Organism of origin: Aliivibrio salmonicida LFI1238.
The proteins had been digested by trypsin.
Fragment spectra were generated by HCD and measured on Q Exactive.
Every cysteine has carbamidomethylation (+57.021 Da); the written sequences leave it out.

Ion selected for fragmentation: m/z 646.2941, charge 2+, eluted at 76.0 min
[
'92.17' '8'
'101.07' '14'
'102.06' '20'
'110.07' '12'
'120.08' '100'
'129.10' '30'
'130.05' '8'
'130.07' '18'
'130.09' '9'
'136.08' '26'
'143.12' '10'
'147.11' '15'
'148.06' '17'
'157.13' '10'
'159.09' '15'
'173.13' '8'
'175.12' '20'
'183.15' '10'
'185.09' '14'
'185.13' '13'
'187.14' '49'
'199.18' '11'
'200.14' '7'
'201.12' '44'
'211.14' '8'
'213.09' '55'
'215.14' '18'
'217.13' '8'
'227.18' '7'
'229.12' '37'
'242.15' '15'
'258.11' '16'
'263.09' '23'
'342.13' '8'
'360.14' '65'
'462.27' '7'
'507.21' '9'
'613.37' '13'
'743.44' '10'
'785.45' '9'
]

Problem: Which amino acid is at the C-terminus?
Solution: E = glutamate.

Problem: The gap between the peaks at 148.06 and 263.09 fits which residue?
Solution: Taking the difference yields 115.03, in agreement with aspartate (D), residue mass 115.03.

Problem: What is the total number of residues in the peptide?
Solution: It has 10 residues.

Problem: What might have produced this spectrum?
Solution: DLLQEWFPDE (99%)

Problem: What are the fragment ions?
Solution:
101.07  immonium Q
102.06  immonium E
120.08  immonium F
130.05  y1-H2O
148.06  y1
159.09  immonium W
185.09  int PD-CO
199.18  int LL-CO
201.12  a2
213.09  int PD
227.18  int LL
229.12  b2
242.15  int LQ
258.11  int QE
263.09  y2
342.13  y3-H2O
360.14  y3
507.21  y4

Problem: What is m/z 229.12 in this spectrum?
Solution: m/z 229.12 corresponds to b2, i.e. the first 2 residues (DL), charge 1+.

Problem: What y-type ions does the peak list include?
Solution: y1, y2, y3 and y4.